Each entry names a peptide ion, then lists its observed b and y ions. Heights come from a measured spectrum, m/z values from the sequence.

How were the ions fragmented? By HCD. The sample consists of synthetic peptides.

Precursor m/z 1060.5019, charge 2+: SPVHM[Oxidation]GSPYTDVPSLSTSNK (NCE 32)
(147.1128,73) <y1+>
(185.0921,105) <b2+>
(261.1557,124) <y2+>
(348.1878,236) <y3+>
(421.2194,265) <b4+>
(449.2354,227) <y4+>
(536.2675,397) <y5+>
(568.2548,181) <b5+>
(712.3083,207) <b7+>
(833.4363,999) <y8+>
(886.9116,125) <b17++>
(932.5048,128) <y9+>
(1287.5674,180) <b12+>
(1408.6954,118) <y13+>

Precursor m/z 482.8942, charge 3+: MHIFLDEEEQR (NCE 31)
(175.1190,319) <y1+>
(269.1067,737) <b2+>
(303.1775,540) <y2+>
(321.6752,13) <b5++>
(382.1907,999) <b3+>
(432.2201,767) <y3+>
(529.2592,717) <b4+>
(561.2627,653) <y4+>
(642.3432,295) <b5+>
(690.3053,306) <y5+>
(757.3702,326) <b6+>
(805.3323,219) <y6+>
(886.4128,110) <b7+>
(1015.4553,23) <b8+>

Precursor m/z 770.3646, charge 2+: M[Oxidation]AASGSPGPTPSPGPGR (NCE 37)
(175.1190,30) <y1+>
(219.0798,454) <b2+>
(290.1169,203) <b3+>
(329.1932,43) <y3+>
(377.1489,46) <b4+>
(384.7036,9) <y8++>
(386.2146,24) <y4+>
(433.2299,20) <y9++>
(434.1704,14) <b5+>
(483.2674,258) <y5+>
(510.2671,121) <y11++>
(521.2025,24) <b6+>
(553.7831,24) <y12++>
(570.2994,26) <y6+>
(667.3522,361) <y7+>
(768.3999,28) <y8+>
(865.4526,167) <y9+>
(922.4741,170) <y10+>
(1019.5269,999) <y11+>
(1106.5588,118) <y12+>
(1163.5803,198) <y13+>
(1250.6124,310) <y14+>
(1321.6495,99) <y15+>
(1392.6866,20) <y16+>

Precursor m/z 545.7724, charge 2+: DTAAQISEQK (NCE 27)
(147.1128,143) <y1+>
(217.0819,678) <b2+>
(275.1714,213) <y2+>
(288.1190,631) <b3+>
(359.1561,517) <b4+>
(366.6980,140) <y6++>
(402.2165,93) <y7++>
(404.2140,154) <y3+>
(437.7351,206) <y8++>
(487.2147,256) <b5+>
(488.2589,40) <y9++>
(491.2460,999) <y4+>
(600.2988,144) <b6+>
(604.3301,828) <y5+>
(687.3308,32) <b7+>
(732.3887,758) <y6+>
(803.4258,916) <y7+>
(816.3734,9) <b8+>
(874.4629,813) <y8+>
(944.4319,13) <b9+>
(975.5106,2) <y9+>

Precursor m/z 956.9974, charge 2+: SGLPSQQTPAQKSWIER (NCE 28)
(175.1190,47) <y1+>
(258.1448,17) <b3+>
(304.1616,27) <y2+>
(417.2456,36) <y3+>
(570.2882,31) <b6+>
(603.3250,18) <y4+>
(690.3569,83) <y5+>
(698.3468,50) <b7+>
(736.3862,10) <y12++>
(799.3945,87) <b8+>
(818.4519,54) <y6+>
(828.4286,999) <y14++>
(884.9706,77) <y15++>
(913.4814,11) <y16++>
(946.5105,33) <y7+>
(967.4843,11) <b10+>
(1095.5430,11) <b11+>
(1114.6003,341) <y9+>
(1215.6481,126) <y10+>
(1223.6378,14) <b12+>
(1343.7067,80) <y11+>
(1471.7653,10) <y12+>
(1558.7972,16) <y13+>
(1655.8500,11) <y14+>